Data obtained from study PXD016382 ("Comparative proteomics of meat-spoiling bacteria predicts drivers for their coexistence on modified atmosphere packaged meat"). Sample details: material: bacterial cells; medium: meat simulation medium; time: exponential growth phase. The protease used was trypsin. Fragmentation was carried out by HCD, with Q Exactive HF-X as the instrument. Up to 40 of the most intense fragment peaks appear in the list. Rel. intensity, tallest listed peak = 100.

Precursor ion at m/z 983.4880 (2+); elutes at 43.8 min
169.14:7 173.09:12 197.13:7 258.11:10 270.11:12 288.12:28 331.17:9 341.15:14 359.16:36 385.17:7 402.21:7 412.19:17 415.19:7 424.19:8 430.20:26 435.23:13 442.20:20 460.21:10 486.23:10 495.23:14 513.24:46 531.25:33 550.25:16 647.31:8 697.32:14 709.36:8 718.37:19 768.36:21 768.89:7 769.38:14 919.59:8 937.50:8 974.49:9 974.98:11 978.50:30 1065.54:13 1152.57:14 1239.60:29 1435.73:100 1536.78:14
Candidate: ATDAATPVSSSPIAFDSNSK - almost certain
Mods: none | Formula: C83H132N22O33 | Explained intensity: 83% | Backbone bonds with an ion: 13 of 19 | Species: Brochothrix thermosphacta | Measured neutral mass: 1964.961 Da | Residues whose order the peaks leave open: A1-T2, P7-V8, P12-I13, S17-K20
Interpreted peaks: 169.14 [int. PV-CO] | 173.09 [b2] | 197.13 [int. PV] | 258.11 [int. DAA] | 270.11 [b3-H2O] | 288.12 [b3] | 331.17 [y3-NH3] | 341.15 [b4-H2O] | 359.16 [b4] | 402.21 [a5] | 412.19 [b5-H2O] | 430.20 [b5] | 435.23 [y4] | 513.24 [b6-H2O] | 531.25 [b6] | 550.25 [y5] | 697.32 [y6] | 709.36 [b8-H2O] | 718.37 [y14(2+)] | 768.36 [y7] | 768.89 [y15(2+)] | 974.49 [parent-H2O(2+)] | 974.98 [parent-NH3(2+)] | 978.50 [y9] | 1065.54 [y10] | 1152.57 [y11] | 1239.60 [y12] | 1435.73 [y14] | 1536.78 [y15]